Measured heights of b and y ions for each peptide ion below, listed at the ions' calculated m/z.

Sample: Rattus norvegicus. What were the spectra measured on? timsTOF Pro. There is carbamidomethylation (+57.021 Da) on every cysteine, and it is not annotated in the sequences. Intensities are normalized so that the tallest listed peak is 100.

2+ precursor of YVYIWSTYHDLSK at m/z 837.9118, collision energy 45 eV
[599.31, 100](y_5)  [426.20, 85](b_3)  [347.23, 76](y_3)  [1249.62, 68](y_10)  [762.38, 53](y_6)
[234.14, 51](y_2)  [263.14, 48](b_2)  [1412.68, 40](y_11)  [462.26, 38](y_4)  [863.43, 36](y_7)
[725.37, 32](b_5)  [1441.68, 26](b_11)  [1136.54, 21](y_9)  [950.46, 18](y_8)

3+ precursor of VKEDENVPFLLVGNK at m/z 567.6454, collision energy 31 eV
[814.39, 100](b_7)  [530.33, 63](y_5)  [715.33, 50](b_6)  [417.25, 47](y_4)  [887.53, 41](y_8)
[318.18, 30](y_3)  [444.27, 27](y_8^2)  [643.41, 27](y_6)  [601.28, 26](b_5)  [790.48, 25](y_7)
[472.24, 19](b_4)  [1058.52, 16](b_9)

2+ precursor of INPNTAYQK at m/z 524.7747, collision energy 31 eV
[821.42, 100](y_7)  [610.32, 63](y_5)  [438.23, 57](y_3)  [935.46, 47](y_8)  [509.27, 44](y_4)
[611.31, 40](b_6)  [724.36, 24](y_6)

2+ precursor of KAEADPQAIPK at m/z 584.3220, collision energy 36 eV
[515.25, 100](b_5)  [768.43, 79](y_7)  [653.40, 55](y_6)  [811.39, 49](b_8)  [244.17, 41](y_2)
[924.48, 38](b_9)  [329.18, 34](b_3)  [612.30, 30](b_6)  [968.50, 30](y_9)  [357.25, 28](y_3)
[400.22, 26](b_4)  [740.36, 23](b_7)  [839.46, 23](y_8)  [1039.54, 23](y_10)  [556.35, 7](y_5)

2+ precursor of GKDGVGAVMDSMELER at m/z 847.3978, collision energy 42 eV
[457.24, 100](b_5)  [358.17, 99](b_4)  [585.30, 91](b_7)  [764.36, 83](y_6)  [684.37, 75](b_8)
[301.15, 71](b_3)  [1010.43, 69](y_8)  [417.25, 67](y_3)  [879.39, 64](y_7)  [1109.50, 64](y_9)
[1237.56, 58](y_11)  [815.41, 46](b_9)  [930.43, 45](b_10)  [514.26, 42](b_6)  [1017.47, 41](b_11)
[1180.53, 27](y_10)  [1277.55, 25](b_13)  [1508.67, 23](y_14)  [1393.65, 11](y_13)